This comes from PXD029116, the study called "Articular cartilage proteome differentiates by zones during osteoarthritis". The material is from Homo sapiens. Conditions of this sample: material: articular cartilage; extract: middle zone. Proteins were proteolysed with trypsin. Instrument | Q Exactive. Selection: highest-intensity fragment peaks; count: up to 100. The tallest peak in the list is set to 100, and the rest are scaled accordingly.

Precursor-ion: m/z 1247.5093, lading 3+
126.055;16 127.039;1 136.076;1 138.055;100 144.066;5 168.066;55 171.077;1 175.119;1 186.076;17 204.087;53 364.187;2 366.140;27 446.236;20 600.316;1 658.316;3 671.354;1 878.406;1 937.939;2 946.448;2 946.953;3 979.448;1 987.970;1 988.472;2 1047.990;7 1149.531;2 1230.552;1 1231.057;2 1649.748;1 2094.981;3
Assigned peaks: 175.119: y(1) +R | 446.236: y(4) +PSS | 658.316: y(6) +PD | 878.406: y(8) +GY | 979.448: y(9) +T | 364.187: b(3) +TVY | 600.316: b(5) +VH | 671.354: b(6) +A | 138.055: HexNAc fragment | 144.066: HexNAc fragment | 168.066: HexNAc-2H2O | 186.076: HexNAc-H2O | 204.087: HexNAc | 366.140: HexHexNAc | 946.448: Y0^2 | 1047.990: Y1^2 | 1149.531: Y2^2 | 1230.552: Y3^2 | 2094.981: Y1 | 136.076: Imm-Y | 946.953: Y0^2 M+1 | 1231.057: Y3^2 M+1
Top hit: TVYVHANQTGYPDPSSR with an N-glycan of about 1849 Da, composition not settled (fairly confident, 90%)